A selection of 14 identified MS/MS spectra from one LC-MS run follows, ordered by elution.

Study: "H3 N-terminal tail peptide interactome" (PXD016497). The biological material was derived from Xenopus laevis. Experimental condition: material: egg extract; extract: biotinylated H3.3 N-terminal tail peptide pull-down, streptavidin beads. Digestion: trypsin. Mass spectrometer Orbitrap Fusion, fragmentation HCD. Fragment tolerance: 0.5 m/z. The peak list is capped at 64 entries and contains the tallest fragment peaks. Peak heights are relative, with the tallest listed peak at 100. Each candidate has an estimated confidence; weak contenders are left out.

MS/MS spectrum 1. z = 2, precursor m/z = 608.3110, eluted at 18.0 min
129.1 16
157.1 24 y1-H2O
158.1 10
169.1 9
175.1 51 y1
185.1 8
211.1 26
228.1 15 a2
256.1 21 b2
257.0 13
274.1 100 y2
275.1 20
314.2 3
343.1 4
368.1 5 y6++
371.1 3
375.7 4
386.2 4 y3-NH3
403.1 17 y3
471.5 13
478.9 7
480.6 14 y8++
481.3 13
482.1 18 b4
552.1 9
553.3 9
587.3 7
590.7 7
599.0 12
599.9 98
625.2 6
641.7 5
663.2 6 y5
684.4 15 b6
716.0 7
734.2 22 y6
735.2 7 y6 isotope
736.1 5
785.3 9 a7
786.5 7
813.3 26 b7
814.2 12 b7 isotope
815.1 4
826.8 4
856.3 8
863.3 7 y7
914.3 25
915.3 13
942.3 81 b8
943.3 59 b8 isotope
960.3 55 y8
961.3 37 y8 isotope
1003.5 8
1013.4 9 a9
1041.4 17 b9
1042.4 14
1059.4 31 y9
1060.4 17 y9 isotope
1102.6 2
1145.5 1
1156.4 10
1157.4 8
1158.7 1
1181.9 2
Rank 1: RVPEAMEEVR, probability 99%
Mass error: -0.3 ppm | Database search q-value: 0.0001

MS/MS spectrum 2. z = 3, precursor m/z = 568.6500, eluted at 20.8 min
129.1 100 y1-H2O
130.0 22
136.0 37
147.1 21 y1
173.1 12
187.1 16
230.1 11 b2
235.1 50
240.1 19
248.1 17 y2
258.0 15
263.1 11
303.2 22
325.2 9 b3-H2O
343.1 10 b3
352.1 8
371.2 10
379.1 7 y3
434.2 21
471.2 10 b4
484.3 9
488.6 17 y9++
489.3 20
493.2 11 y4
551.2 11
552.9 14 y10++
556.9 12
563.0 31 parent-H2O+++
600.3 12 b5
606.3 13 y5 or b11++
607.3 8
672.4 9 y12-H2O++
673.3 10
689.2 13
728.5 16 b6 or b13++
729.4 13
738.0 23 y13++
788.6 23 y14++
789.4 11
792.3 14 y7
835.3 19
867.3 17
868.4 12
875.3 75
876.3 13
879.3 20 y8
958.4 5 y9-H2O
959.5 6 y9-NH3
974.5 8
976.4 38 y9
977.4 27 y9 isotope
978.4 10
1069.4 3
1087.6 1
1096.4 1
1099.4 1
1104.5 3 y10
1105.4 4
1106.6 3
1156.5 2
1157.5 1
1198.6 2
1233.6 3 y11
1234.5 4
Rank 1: KTLQEKPSSVLNMTK, probability 99%
Mass error: -0.3 ppm | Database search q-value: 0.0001

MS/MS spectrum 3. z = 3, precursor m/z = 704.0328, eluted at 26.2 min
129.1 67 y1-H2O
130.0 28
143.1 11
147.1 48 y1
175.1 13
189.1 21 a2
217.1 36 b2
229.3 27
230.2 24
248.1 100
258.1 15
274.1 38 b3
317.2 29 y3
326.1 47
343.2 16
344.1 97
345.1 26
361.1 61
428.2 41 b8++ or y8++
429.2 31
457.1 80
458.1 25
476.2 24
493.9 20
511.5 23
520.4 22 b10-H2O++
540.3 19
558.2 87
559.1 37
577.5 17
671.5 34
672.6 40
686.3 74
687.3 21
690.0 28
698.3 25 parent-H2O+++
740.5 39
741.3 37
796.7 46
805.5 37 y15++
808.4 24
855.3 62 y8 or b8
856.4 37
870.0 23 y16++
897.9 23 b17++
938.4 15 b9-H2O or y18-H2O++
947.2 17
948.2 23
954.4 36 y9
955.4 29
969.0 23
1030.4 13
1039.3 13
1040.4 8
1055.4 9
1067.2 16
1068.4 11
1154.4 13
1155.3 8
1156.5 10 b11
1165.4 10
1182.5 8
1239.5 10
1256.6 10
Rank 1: TDGVKEPQTTVVHNATDGIK, probability 99%
Mass error: +3.0 ppm | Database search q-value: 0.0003

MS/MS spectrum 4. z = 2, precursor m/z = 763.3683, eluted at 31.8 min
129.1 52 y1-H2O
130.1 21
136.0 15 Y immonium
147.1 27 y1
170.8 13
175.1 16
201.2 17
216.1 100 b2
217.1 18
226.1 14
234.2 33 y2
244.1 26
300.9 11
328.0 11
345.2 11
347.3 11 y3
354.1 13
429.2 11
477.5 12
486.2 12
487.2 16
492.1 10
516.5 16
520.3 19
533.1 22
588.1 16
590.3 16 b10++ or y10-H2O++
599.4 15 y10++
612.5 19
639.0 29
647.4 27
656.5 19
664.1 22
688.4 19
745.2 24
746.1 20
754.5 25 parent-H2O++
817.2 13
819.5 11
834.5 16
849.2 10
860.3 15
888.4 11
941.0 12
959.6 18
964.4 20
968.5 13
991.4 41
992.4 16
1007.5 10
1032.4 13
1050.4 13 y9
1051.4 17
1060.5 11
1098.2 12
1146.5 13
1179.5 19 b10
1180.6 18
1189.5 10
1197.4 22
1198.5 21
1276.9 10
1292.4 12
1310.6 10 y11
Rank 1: SQIFSNHSDYLSK, probability 99%
Mass error: +0.8 ppm | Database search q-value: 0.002

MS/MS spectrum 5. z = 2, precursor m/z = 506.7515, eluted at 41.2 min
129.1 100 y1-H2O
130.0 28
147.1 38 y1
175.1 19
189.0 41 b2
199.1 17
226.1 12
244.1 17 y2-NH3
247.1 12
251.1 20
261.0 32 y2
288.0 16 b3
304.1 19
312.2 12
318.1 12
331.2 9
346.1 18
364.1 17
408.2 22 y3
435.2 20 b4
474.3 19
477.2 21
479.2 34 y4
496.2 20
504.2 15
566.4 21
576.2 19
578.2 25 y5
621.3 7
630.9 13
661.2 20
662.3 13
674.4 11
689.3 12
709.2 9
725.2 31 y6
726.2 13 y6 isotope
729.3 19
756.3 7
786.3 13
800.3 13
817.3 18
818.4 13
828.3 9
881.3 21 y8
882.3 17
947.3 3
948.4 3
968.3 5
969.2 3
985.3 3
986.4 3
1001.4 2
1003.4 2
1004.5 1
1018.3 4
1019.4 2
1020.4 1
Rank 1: MGVM(ox)VAFNK, probability 99%
Mass error: +0.3 ppm | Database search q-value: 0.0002

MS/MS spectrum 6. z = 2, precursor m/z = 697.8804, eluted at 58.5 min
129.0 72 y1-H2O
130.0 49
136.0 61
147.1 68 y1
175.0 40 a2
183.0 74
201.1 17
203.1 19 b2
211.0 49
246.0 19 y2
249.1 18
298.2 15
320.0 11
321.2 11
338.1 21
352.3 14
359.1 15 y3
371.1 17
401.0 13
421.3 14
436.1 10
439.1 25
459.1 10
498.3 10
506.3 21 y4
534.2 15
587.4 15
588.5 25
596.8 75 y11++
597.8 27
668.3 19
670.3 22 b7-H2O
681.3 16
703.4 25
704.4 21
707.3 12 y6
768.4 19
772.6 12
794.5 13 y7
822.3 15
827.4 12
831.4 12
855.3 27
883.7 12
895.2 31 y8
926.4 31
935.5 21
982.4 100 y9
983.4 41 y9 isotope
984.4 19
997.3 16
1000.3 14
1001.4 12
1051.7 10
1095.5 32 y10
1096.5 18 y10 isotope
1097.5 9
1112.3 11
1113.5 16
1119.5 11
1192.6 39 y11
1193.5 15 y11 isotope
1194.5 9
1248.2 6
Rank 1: TTPLSTSSNFLVK, probability 99%
Mass error: +0.7 ppm | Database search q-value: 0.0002

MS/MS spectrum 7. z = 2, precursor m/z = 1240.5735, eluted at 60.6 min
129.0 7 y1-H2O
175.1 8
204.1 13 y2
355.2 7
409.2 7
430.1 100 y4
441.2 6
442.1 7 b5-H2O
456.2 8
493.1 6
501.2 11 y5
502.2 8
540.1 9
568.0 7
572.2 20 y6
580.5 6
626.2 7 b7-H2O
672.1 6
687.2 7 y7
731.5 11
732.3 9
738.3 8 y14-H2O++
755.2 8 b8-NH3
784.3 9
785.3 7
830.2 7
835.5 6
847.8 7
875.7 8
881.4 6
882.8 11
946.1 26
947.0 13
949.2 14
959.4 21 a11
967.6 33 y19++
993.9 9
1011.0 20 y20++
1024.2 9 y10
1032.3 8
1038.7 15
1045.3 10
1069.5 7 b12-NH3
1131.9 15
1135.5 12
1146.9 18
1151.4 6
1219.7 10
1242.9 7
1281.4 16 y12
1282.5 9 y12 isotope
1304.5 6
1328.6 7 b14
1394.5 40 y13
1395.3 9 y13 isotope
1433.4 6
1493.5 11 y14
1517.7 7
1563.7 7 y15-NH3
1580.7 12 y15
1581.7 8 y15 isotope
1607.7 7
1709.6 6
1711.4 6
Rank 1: SLGSDSPQGASVLEQSSYDAAPEGK, probability 99%
Mass error: -1.1 ppm | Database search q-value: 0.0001

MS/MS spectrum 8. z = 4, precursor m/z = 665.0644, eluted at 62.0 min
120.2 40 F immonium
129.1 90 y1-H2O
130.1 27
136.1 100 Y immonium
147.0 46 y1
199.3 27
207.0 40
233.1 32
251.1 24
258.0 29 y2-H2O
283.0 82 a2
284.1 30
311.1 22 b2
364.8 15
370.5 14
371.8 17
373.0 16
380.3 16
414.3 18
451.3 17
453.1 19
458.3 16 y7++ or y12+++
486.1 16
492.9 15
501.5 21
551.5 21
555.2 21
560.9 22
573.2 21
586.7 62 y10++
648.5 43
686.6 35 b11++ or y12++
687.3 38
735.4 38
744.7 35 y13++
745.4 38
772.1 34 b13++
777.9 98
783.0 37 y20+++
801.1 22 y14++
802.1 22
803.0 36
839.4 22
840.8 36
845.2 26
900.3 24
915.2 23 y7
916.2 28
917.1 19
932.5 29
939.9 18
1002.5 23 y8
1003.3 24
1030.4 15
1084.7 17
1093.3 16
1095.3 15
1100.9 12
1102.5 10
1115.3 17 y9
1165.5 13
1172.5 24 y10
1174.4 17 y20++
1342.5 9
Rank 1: FYQNNKDFIDSLGLSHEQNMEK, probability 90%
Mass error: +2.2 ppm | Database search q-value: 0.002

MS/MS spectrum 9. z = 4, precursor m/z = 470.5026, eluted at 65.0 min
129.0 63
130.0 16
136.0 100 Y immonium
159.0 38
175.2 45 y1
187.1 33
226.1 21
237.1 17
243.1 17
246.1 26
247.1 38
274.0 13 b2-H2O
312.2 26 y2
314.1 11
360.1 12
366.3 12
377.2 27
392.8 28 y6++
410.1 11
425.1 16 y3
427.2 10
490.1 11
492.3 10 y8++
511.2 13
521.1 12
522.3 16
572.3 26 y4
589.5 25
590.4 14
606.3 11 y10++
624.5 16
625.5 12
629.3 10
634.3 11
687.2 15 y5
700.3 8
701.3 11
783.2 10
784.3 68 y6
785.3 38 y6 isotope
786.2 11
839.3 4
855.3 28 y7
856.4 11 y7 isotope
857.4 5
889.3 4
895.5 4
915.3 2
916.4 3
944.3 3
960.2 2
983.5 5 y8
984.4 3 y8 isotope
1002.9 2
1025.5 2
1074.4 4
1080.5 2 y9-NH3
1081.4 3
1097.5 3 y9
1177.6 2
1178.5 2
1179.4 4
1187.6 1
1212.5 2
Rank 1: QYYTLLNKAPDFLHR, probability 99%
Mass error: +1.3 ppm | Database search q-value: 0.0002

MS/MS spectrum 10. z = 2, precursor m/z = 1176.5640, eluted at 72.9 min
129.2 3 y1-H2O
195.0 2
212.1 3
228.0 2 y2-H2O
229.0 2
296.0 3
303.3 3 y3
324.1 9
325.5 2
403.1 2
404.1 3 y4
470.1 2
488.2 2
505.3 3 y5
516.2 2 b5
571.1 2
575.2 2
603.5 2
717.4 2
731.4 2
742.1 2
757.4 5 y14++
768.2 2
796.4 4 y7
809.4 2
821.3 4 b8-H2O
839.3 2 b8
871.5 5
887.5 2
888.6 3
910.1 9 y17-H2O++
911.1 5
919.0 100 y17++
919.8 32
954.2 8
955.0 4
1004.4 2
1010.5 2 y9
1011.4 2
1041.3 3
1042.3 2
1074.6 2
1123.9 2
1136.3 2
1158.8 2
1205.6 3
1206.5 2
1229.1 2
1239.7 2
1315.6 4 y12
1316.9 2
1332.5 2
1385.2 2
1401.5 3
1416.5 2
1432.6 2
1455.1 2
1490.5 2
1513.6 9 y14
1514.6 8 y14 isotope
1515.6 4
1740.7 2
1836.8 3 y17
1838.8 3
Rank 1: LDEGTPPEPTGTFVDYQTTGVK, probability 99%
Mass error: -1.5 ppm | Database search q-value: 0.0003

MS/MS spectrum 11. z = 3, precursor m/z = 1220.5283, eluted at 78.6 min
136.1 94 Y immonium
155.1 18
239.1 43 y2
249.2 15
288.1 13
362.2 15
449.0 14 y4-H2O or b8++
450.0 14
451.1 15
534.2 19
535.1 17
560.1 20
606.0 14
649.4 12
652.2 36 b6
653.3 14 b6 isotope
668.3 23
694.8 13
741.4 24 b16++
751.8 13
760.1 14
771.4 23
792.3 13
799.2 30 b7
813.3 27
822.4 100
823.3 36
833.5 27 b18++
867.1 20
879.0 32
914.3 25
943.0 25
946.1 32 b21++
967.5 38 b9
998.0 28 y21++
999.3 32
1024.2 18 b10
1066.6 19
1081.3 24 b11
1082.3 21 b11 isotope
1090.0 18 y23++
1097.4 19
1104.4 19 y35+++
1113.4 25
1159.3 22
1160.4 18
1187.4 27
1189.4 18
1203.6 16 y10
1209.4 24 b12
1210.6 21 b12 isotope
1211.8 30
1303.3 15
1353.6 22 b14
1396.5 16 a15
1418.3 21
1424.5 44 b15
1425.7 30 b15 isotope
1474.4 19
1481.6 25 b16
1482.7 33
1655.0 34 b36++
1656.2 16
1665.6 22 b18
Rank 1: GFGSFRFPAGGQSGAGPSPGAGGGSGGGHFTEEDDDLYG, probability 90%
Mass error: +0.3 ppm | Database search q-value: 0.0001

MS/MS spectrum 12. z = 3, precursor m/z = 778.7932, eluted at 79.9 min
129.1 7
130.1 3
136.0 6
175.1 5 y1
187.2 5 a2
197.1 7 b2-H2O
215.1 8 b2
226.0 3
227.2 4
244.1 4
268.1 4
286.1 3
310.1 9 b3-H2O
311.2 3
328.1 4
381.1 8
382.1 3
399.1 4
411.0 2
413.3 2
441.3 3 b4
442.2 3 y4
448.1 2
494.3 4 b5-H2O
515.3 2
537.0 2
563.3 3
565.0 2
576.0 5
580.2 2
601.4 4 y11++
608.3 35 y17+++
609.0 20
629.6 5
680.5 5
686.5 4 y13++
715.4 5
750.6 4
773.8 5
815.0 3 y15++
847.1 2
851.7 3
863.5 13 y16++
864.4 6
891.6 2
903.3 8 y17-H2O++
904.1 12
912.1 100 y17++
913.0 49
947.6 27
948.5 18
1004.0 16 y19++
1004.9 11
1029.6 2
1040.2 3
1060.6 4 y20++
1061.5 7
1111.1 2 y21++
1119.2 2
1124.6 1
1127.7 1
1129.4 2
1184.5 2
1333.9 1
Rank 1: LTILAPPQELGPPPAQRIPVAR, probability 99%
Mass error: -0.2 ppm | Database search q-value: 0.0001

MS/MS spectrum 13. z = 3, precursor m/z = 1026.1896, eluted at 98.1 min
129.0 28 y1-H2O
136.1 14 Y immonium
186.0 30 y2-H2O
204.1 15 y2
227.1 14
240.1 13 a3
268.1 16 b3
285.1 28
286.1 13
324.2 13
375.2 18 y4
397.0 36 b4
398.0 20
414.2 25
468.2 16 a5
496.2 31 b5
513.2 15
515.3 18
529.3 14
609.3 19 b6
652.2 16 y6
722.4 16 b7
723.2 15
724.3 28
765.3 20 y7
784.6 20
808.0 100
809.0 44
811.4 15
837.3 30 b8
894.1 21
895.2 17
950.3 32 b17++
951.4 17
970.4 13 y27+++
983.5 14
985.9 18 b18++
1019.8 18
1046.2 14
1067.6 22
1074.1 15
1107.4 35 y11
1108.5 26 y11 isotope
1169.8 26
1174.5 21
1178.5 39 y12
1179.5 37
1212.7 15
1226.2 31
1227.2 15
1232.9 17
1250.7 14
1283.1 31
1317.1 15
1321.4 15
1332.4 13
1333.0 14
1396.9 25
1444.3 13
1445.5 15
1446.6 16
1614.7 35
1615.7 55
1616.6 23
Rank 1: (pyro)-QGVEVIIDKENHLTPEIAGGVELYNGNGK, probability 90%
Mass error: -1.4 ppm | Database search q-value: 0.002

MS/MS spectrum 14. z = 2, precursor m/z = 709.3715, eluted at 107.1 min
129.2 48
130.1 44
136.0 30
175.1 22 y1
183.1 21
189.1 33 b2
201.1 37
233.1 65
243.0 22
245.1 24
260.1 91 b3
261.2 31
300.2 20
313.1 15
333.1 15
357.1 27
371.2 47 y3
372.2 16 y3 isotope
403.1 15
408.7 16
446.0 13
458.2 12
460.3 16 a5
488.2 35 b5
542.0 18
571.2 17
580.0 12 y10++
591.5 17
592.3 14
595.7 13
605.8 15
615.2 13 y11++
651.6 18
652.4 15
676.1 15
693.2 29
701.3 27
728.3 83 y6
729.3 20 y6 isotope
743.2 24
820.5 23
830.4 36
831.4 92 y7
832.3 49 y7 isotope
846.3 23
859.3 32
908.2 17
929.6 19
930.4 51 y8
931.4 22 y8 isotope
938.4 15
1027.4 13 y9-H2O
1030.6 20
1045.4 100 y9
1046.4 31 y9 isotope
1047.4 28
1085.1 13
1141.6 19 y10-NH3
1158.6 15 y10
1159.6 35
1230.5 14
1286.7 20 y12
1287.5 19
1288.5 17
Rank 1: MGALDVCPFIPVR, probability 99%
Mass error: +1.9 ppm | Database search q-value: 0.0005